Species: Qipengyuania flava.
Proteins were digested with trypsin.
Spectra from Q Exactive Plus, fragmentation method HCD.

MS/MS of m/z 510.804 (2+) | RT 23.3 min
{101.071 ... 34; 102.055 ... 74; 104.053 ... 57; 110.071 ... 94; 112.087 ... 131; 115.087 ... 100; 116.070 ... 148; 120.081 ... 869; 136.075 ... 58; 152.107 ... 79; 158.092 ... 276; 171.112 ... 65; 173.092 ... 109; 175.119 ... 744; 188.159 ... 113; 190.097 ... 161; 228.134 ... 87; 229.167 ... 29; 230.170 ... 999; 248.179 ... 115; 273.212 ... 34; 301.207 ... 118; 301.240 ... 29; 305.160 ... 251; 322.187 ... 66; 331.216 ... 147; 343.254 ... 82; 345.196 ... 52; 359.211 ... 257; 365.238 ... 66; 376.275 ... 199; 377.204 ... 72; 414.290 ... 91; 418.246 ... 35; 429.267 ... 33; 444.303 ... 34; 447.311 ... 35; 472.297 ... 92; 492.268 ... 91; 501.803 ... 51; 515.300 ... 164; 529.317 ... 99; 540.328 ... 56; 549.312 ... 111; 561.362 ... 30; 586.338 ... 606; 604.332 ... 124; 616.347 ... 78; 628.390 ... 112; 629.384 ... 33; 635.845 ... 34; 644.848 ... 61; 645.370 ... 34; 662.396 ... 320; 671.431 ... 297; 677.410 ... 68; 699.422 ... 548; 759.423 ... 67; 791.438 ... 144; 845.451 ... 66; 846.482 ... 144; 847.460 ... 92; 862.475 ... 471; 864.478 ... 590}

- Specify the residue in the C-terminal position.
  That is arginine (R).

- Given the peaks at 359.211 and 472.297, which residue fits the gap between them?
  Measured gap 113.086 versus residue mass 113.084: a match to leucine or isoleucine (L/I).

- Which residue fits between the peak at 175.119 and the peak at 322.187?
  The match is phenylalanine (F): gap 147.068, residue mass 147.068.

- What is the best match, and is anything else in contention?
  [TMT6plex]-ELGGLFR 98%

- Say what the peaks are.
  175.119 [y1], 322.187 [y2], 549.312 [y5], 662.396 [y6], 359.211 [b1], 472.297 [b2], 529.317 [b3], 586.338 [b4], 699.422 [b5], 846.482 [b6], 158.092 [y1-NH3], 305.160 [y2-NH3], 418.246 [y3-NH3], 645.370 [y6-NH3], 331.216 [a1], 444.303 [a2], 671.431 [a5], 501.803 [p-H2O^2], 171.112 [int. LG], 228.134 [int. LGG], 102.055 [E immonium], 112.087 [R-NH3 immonium], 120.081 [F immonium], 230.170 [whole tag]